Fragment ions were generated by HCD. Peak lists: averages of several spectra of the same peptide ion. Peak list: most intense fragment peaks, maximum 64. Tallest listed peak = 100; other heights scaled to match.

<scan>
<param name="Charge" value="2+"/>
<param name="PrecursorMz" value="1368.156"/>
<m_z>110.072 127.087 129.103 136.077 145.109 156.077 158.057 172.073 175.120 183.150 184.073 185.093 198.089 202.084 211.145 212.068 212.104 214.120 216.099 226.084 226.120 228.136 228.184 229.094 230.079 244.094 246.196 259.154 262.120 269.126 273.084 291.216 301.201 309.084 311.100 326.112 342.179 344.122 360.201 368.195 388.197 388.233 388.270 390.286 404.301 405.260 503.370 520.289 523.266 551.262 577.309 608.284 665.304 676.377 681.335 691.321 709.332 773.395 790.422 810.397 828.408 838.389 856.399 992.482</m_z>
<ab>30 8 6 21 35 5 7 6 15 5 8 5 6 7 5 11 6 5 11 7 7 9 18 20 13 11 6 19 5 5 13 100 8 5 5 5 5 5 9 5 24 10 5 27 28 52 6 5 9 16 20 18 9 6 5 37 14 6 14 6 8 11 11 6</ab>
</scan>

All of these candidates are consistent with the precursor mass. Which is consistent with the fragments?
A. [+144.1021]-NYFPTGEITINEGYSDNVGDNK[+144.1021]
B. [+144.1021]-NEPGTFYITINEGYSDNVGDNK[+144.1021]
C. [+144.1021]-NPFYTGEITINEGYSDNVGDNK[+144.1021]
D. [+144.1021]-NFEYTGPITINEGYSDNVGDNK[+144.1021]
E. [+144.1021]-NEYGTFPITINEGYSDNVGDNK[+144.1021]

The answer is E. Series b and y, matched ions: 8 for A, 9 for B, 8 for C, 9 for D and 13 for E.

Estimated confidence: near certain
Peak assignments: 136.077 -> Y immonium, 145.109 -> whole tag, 183.150 -> internal PI-CO, 202.084 -> internal DN-CO, 211.145 -> internal PI, 214.120 -> internal NV, 216.099 -> internal NE-CO, 226.084 -> internal NE-H2O, 228.136 -> internal IN, 230.079 -> internal DN, 244.094 -> internal NE, 259.154 -> b1, 291.216 -> y1, 360.201 -> a2, 388.197 -> b2, 388.233 -> y2-NH3, 405.260 -> y2, 520.289 -> y3, 523.266 -> a3, 551.262 -> b3, 577.309 -> y4, 608.284 -> b4, 676.377 -> y5, 681.335 -> a5, 691.321 -> b5-H2O, 709.332 -> b5, 773.395 -> y6-NH3, 790.422 -> y6, 828.408 -> a6, 838.389 -> b6-H2O, 856.399 -> b6, 992.482 -> y8